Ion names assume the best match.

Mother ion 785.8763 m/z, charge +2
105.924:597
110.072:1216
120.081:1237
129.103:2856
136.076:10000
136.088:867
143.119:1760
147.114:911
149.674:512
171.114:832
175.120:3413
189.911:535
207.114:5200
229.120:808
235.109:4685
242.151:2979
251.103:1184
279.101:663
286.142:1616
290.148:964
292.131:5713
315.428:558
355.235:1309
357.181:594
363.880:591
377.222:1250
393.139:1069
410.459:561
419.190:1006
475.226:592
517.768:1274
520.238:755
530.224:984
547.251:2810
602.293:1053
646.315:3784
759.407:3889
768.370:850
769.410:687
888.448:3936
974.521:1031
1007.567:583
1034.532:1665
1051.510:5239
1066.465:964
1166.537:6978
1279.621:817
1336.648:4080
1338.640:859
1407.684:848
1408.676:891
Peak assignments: 175.120 y(1) +R | 290.148 y(2) +D | 419.190 y(3) +E | 547.251 y(4) +Q | 646.315 y(5) +V | 759.407 y(6) +L | 888.448 y(7) +E | 1051.510 y(8) +Y | 1166.537 y(9) +D | 1279.621 y(10) +L | 1336.648 y(11) +G | 1407.684 y(12) +A | 235.109 b(2) +YA | 292.131 b(3) +G | 520.238 b(5) +LD | 530.224 y(4)-NH3 | 207.114 a(2) | 143.119 int GL-CO | 171.114 int GL | 229.120 int LD | 242.151 int AGL | 251.103 int DY-CO | 279.101 int DY | 286.142 int GLD | 357.181 int VQE | 136.076 immonium Y | 1408.676 y(12) iso1
Proposed peptides:
- YAGLDYELVQEDR 0.99
Chemical formula: C69H103N17O25
Precursor mass error: +4.4 ppm
Bond coverage: 12 of 12
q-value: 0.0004
Protein match: Mitochondrial import inner membrane translocase subunit TIM54 (TIM54, P47045)
Neutral mass: 1569.738 Da
Residues whose order the peaks leave open: none

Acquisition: Sample origin: Saccharomyces cerevisiae. Sample details: material: mitochondria; genotype: fmp40 deletion; method: Orbitrap Exploris 480, DDA positive mode. The sample was digested using trypsin. Acquired with HCD fragmentation.